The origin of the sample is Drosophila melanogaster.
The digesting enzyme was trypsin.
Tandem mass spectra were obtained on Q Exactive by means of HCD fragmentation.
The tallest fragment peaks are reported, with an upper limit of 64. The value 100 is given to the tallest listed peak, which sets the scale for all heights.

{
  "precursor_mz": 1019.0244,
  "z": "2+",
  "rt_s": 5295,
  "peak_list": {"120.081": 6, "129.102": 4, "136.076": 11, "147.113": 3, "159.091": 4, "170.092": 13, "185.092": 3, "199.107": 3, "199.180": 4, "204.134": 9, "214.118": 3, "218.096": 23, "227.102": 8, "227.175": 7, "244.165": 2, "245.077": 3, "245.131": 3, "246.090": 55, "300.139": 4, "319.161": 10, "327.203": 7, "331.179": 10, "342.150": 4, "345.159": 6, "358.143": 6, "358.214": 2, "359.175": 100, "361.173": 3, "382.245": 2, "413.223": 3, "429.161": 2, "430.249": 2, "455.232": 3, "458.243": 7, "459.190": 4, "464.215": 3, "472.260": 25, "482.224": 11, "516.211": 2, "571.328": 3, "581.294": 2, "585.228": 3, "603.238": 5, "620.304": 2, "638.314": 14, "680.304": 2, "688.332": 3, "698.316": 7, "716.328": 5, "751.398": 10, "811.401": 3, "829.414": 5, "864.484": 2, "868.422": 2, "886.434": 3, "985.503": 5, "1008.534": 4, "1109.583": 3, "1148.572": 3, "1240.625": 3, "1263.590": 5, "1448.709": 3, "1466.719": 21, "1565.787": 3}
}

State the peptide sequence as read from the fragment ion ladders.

The precursor, m/z 1019.0244 with charge state 2+, has neutral mass 2036.034 Da.

y ions: C-terminus first, starting mass water plus a proton (19.018):
y1 147.113: +128.095 = K
y2 204.134: +57.021 = G
y3 319.161: +115.027 = maybe D
y4 482.224: +163.063 = Y
y5 581.294: +99.070 = V
y6 638.314: +57.020 = G
y7 751.398: +113.084 = L/I
y8 864.484: +113.086 = L/I
y10 1008.534: +144.050 = a mass that would fit G + S
y11 1109.583: +101.049 = T
y12 1240.625: +131.042 = M
y14 1466.719: +226.094 = a mass that would fit E + P
y15 1565.787: +99.068 = V
The gap from the last y ion to the whole peptide (MH+) is 471.25, which corresponds to a gap that this step does not resolve

b ladder (N-terminus first), start = proton (1.007):
b2 246.090: +245.083 = a mass that would fit M + N
b3 359.175: +113.085 = L/I
b4 472.260: +113.085 = L/I
b5 571.328: +99.068 = V

Partial sequence: <245.083>LLV<226.094>MT<144.050>LLGVY<115.027>GK. Read L as L or I.

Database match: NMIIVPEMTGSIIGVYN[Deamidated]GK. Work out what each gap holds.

NM accounts for the 245.083 gap (calc. 245.083).
PE accounts for the 226.094 gap (calc. 226.095).
GS accounts for the 144.050 gap (calc. 144.053).
N[Deamidated] accounts for the 115.027 gap (calc. 115.027).
Total: 2036.032 Da calculated, 2036.034 Da from the precursor.

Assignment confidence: 0.99
Explained peaks: b3 359.175, b2 246.090, b4 472.260, a2 218.096, y14 1466.719, y6 638.314, y4 482.224, imm(Y) 136.076, y3 319.161, a3 331.179, y7 751.398, y2 204.134, PE internal 227.102, II internal 227.175, PEM internal 358.143, y1-H2O 129.102, II-CO internal 199.180, y10 1008.534, b3-NH3 342.150, PEMT internal 459.190, MI internal 245.131, y15 1565.787, y4-H2O 464.215, PE-CO internal 199.107, y11 1109.583, y14-H2O 1448.709, y1 147.113, b4-NH3 455.232, b5 571.328, y12 1240.625, PEMTG internal 516.211, y5 581.294, MII internal 358.214, y8 864.484